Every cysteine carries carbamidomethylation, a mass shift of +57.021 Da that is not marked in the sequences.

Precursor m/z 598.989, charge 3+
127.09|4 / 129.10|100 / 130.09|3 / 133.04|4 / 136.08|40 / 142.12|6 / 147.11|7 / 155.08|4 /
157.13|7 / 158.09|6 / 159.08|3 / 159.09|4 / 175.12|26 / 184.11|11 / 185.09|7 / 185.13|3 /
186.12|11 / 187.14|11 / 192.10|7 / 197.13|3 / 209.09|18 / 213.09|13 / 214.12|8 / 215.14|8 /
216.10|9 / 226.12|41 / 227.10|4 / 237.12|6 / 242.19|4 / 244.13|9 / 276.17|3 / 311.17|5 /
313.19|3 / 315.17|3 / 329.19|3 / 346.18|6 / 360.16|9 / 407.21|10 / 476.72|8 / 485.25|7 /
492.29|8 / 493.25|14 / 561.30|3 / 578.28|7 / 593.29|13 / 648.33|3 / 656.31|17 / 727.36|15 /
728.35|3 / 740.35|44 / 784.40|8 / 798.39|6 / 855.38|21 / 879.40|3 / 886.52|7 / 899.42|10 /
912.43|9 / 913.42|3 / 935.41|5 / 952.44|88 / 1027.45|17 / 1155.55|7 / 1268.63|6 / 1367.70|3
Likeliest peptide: LTNVVLKDNAAYFNGR - confident, 99%
Modified residues: none
Theoretical neutral mass: 1793.9424 Da
Matched intensity: 29%
Order not shown by the fragments: N14-G15
Labelled peaks: 136.08 immonium Y | 175.12 y1 | 656.31 y5 | 1027.45 y9 | 727.36 y6 | 493.25 y4 | 187.14 a2 | 912.43 y8 | 215.14 b2 | 1155.55 y10 | 578.28 y10++ | 798.39 y7 | 1268.63 y11 | 158.09 y1-NH3 | 346.18 y3 | 311.17 b3-H2O | 315.17 internal TNV | 313.19 internal NVV | 561.30 y15+++ | 1367.70 y12 | 197.13 b2-H2O | 329.19 b3

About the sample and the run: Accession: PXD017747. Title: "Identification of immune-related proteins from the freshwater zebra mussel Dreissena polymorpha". The material is from Dreissena polymorpha. Digestion of the proteins employed trypsin. The measurements were made on Q Exactive HF.